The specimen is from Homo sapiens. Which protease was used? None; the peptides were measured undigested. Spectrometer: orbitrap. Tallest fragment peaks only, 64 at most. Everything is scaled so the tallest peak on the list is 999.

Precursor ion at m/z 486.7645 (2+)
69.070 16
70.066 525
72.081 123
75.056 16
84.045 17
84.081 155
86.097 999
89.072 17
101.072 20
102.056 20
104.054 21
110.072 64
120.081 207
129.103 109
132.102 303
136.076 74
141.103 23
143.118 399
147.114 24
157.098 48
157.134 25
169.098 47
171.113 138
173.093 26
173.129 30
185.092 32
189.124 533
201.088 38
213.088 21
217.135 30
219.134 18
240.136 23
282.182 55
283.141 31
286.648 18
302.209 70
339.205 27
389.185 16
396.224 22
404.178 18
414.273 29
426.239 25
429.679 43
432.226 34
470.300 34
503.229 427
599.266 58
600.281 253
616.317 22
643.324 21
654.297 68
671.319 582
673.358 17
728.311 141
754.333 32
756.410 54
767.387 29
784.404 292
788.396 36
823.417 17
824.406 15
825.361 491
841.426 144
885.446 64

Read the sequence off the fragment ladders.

The 2+ precursor ion, m/z 486.7645, has neutral mass 971.514 Da.

Beginning at water plus a proton (19.018), read the y ions from the C-terminus:
y1 132.102: +113.084 = L/I
y2 189.124: +57.022 = G
y3 302.209: +113.085 = L/I
y5 470.300: +168.091 = a mass that would fit A + P
Step from the final y ion to the whole peptide (MH+): 502.22 = residues not identified by this step

Starting from a proton (1.007), the b series reads from the N-terminus:
b(n) 389.185: +388.178 = residues not identified by this step
b(n) 503.229: +114.044 = N
b(n) 600.281: +97.052 = P
b(n) 671.319: +71.038 = A
b(n) 784.404: +113.085 = L/I
b(n) 841.426: +57.022 = G
Gap from the last b ion to MH+ - H2O: 113.09 = L/I

Combined: [gap 388.178]NPALGL. These steps give only the mass of each gap. Each L may be isoleucine.

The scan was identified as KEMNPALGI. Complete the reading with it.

388.178 Da is KEM, whose residues add up to 388.178.
The whole peptide comes to 971.511 Da, against 971.514 measured.

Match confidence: very high, 99%
Peak assignments:
86.097: imm. L/I
671.319: b6
189.124: y2
70.066: imm. P
503.229: b4
132.102: y1
784.404: b7
600.281: b5
84.081: imm. K-NH3
841.426: b8
171.113: y2-H2O
302.209: y3
654.297: b6-NH3
282.182: int(PAL)
756.410: a7
169.098: int(PA)
470.300: y5
283.141: int(NPA)
339.205: int(PALG)
240.136: b2-H2O
141.103: int(PA-CO)
396.224: int(NPAL)
104.054: imm. M
643.324: a6
102.056: imm. E
84.045: imm. E-H2O
823.417: b8-H2O
389.185: b3
824.406: b8-NH3